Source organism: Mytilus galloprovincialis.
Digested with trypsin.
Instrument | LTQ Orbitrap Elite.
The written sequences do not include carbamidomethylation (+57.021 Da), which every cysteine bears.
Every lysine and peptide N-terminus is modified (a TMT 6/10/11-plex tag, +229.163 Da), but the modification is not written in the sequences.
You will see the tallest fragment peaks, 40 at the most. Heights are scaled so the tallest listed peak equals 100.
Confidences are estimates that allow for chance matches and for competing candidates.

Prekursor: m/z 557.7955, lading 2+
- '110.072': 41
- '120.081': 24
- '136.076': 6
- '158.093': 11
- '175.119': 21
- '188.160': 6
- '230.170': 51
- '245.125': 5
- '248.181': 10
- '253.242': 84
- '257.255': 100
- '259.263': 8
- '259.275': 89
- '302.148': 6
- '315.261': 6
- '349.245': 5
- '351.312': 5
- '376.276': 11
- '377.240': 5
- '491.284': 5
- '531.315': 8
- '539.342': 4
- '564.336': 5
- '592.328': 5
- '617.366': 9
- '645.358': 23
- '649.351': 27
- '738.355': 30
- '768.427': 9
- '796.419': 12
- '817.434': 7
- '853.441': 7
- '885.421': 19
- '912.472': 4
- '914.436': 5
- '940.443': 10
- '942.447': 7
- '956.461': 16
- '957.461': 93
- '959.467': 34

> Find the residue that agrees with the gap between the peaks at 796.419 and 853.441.
The gap amounts to 57.022; the matching residue is glycine (G) at residue mass 57.021.

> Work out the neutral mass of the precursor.
Evaluating 2 × (m/z − 1.00728) gives 1113.576 Da.

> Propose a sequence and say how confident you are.
FGGTGFGSR
Confidence: 99%

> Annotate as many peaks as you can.
| m/z | ion |
|---|---|
| 175.119 | y1 |
| 738.355 | y8 |
| 377.240 | b1 |
| 491.284 | b3 |
| 592.328 | b4 |
| 649.351 | b5 |
| 796.419 | b6 |
| 853.441 | b7 |
| 158.093 | y1-NH3 |
| 245.125 | y2-NH3 |
| 302.148 | y3-NH3 |
| 349.245 | a1 |
| 564.336 | a4 |
| 768.427 | a6 |
| 120.081 | immonium F |
| 230.170 | cleaved tag |

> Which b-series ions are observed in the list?
b1, b3, b4, b5, b6 and b7.